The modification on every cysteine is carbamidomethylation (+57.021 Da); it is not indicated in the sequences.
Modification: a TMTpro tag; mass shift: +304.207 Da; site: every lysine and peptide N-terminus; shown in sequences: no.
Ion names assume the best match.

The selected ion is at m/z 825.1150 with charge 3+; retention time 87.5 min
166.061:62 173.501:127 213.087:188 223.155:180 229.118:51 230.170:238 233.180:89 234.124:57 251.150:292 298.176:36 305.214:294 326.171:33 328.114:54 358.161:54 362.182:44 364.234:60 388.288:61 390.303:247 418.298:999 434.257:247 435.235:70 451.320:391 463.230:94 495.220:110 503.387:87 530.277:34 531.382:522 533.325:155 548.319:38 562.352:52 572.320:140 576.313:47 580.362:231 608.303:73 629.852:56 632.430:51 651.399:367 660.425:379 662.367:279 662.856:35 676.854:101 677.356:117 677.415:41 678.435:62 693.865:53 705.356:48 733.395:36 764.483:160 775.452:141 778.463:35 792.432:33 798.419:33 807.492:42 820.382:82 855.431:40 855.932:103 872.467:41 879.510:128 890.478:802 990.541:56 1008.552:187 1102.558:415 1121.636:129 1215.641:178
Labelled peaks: {"b5": 890.48, "b7": 1102.56, "y1": 451.32, "y3": 651.40, "tag ion": 305.21, "IH internal": 251.15, "b3": 662.37, "b1": 434.26, "y2": 580.36, "DP internal": 213.09, "y6": 1008.55, "IH-CO internal": 223.16, "b8": 1215.64, "y4": 764.48, "b2": 533.33, "b4": 775.45, "y7": 1121.64, "y5": 879.51, "b9^2 iso1": 677.36, "HLED internal": 495.22, "b9^2": 676.85, "PDIH internal": 463.23, "IHL internal": 364.23, "y8^2": 629.85, "y6-H2O": 990.54, "ELD internal": 358.16, "DPD internal": 328.11, "y2-H2O": 562.35, "VE internal": 229.12, "PDIHLE internal": 705.36, "PDIHL internal": 576.31, "b5-H2O": 872.47, "b12^2": 855.43, "b10^2": 733.40, "y11^2": 792.43, "LDP internal": 326.17}
Shortlist: {"EVELDPDIHLEDIAEK": "99%"}
Modifications: only the fixed ones
Formula: C97[13C]14H179N21[15N]4O37
Precursor error: -0.5 ppm
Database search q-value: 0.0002
Organism: Rattus norvegicus
Neutral mass: 2472.323 Da

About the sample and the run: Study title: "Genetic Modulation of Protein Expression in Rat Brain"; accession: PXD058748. The sample comes from Rattus norvegicus. Sample conditions: material: whole brain. The proteins had been digested by trypsin. Instrument and fragmentation method: Orbitrap Fusion, HCD.